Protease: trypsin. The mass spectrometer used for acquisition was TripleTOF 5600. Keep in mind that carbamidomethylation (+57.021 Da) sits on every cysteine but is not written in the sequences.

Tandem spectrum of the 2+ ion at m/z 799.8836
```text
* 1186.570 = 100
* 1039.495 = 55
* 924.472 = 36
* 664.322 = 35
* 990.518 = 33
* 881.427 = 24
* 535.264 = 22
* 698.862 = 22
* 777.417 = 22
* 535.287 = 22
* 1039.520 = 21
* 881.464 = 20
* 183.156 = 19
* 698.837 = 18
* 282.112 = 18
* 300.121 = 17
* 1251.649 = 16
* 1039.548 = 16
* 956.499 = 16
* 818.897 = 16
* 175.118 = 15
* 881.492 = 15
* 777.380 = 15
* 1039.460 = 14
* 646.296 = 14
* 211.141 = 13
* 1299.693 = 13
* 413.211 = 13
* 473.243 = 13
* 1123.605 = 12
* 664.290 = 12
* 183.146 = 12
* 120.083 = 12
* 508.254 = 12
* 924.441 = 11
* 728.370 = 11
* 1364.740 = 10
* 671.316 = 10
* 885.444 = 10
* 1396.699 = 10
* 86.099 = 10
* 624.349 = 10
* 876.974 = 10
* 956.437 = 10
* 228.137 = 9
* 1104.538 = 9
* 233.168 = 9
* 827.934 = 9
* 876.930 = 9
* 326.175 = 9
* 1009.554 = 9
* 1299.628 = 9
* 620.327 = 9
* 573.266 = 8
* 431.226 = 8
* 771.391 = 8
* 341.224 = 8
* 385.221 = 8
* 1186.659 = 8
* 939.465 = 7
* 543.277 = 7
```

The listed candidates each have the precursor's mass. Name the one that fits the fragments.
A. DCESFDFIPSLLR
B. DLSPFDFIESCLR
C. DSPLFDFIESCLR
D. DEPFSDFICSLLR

Chosen: C (DSPLFDFIESCLR).

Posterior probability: 0.99
Identified fragments: 86.099: immonium L/I; 120.083: immonium F; 175.118: y1+; 282.112: b3-H2O+; 300.121: b3+; 413.211: b4+; 473.243: int(PLFD); 535.264: y4+; 646.296: y5-H2O+; 664.322: y5+; 698.862: y11++; 777.380: y6+; 924.472: y7+; 1039.495: y8+; 1186.570: y9+; 1299.628: y10+; 1396.699: y11+